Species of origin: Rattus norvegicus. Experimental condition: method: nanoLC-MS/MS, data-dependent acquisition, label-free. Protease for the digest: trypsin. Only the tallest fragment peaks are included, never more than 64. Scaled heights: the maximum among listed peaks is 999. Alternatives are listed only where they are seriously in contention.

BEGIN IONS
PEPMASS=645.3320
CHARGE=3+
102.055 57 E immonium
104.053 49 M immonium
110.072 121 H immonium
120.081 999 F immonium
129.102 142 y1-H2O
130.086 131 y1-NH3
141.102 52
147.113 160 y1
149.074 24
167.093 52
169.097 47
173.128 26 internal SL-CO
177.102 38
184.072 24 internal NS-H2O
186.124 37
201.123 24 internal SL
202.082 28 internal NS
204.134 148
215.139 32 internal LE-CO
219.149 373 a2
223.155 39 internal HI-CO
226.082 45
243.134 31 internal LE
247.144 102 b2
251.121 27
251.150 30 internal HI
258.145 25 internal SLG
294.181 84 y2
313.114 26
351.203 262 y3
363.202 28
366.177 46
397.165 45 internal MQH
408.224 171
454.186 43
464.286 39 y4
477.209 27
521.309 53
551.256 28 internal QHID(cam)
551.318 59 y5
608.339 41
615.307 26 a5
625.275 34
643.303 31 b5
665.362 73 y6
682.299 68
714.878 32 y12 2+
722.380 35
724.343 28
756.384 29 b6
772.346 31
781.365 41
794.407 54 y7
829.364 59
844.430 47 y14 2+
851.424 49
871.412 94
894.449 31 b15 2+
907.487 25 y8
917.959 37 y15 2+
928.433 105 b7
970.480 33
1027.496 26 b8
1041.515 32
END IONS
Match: VFMQHID(cam)VLENSLGFK (55%); or VFMQHIDVLE(cam)NSLGFK (10%); or VFMQH(cam)IDVLENSLGFK (5%)
Too few site-determining ions to place the modification firmly.